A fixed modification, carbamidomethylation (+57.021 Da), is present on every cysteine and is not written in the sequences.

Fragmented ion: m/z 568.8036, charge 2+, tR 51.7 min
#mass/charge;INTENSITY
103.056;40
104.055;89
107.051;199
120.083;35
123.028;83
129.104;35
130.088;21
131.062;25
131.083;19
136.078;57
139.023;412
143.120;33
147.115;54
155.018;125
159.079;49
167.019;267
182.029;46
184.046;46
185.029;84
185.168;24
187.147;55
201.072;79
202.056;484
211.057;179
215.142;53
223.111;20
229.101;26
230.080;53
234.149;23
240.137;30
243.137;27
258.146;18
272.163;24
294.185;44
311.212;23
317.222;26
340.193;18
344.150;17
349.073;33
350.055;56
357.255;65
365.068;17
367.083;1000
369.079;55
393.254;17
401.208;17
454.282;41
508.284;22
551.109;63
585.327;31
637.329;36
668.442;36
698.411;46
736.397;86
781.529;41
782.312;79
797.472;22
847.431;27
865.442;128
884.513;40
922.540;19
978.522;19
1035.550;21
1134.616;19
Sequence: TGIEVEDVFK
Certainty: very likely, 90%
Chemical formula: C51H81N11O18 | Precursor mass error: +14.5 ppm | Cleavages seen: 9 of 9 | Source protein: Phenylalanine--tRNA ligase beta subunit (pheT, A0AAW8RFV6) | Species: Carnobacterium divergens | Precursor neutral mass: 1135.593 Da
Fragment annotation: 120.08 (F immonium) | 129.10 (y1-H2O+) | 130.09 (y1-NH3+) | 131.08 (a2+) | 147.12 (y1+) | 159.08 (b2+) | 272.16 (b3+) | 294.19 (y2+) | 393.25 (y3+) | 401.21 (b4+) | 508.28 (y4+) | 637.33 (y5+) | 736.40 (y6+) | 847.43 (y7-H2O+) | 865.44 (y7+) | 978.52 (y8+) | 1035.55 (y9+)

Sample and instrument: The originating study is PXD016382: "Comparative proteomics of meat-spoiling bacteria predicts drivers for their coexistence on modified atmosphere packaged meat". Experimental condition: material: bacterial cells; medium: meat simulation medium; time: exponential growth phase. The protein sample was treated with trypsin for digestion. Setup: Q Exactive HF-X, HCD.